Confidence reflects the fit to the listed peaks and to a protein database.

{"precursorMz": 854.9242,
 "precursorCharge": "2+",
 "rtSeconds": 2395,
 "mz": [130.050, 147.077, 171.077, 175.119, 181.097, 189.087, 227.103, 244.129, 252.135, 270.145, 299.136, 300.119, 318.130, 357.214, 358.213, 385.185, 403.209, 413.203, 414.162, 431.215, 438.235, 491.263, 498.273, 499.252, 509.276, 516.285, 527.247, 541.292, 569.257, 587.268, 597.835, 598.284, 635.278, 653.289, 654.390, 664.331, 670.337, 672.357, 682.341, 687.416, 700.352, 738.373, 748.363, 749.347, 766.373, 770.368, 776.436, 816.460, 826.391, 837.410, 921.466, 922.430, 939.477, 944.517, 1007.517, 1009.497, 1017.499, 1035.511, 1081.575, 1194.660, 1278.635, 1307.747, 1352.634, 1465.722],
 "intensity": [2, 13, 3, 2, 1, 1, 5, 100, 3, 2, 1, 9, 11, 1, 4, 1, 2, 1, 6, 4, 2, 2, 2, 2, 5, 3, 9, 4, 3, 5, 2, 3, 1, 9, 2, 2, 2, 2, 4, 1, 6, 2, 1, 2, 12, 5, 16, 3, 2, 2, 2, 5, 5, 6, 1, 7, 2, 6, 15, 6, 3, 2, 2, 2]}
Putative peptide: STEIPTAPAAPNSDIPQ, 99%
Modified residues: none | Formula: C73H117N19O28 | Error: +1.3 ppm | Matched intensity: 62% | Bond coverage: 8 of 16 | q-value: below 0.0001 | Protein: Protein-export membrane protein SecG (secG, A0A6L9JSU0) | Organism: Photorhabdus laumondii | Neutral mass: 1707.834 Da | Residues whose order the peaks leave open: S1-T2, P5-A7, P8-A10, P11-D14
Fragment assignments:
y1-17	130.050
y1	147.077
b2-18	171.077
b2	189.087
y2-17	227.103
y2	244.129
int PTA-18	252.135
int PTA	270.145
int PNS	299.136
b3-18	300.119
b3	318.130
y3	357.214
b4-18	413.203
int PNSD	414.162
b4	431.215
int PTAPA	438.235
int PTAPAA	509.276
int PNSDI	527.247
a7	672.357
b7-18	682.341
b7	700.352
y7	770.368
b10-18	921.466
b10	939.477
y10	1009.497
y13	1278.635
b14	1352.634
b15	1465.722

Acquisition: In terms of species, the sample is from Photorhabdus laumondii. Enzyme used for proteolysis: trypsin. Spectra from Q Exactive.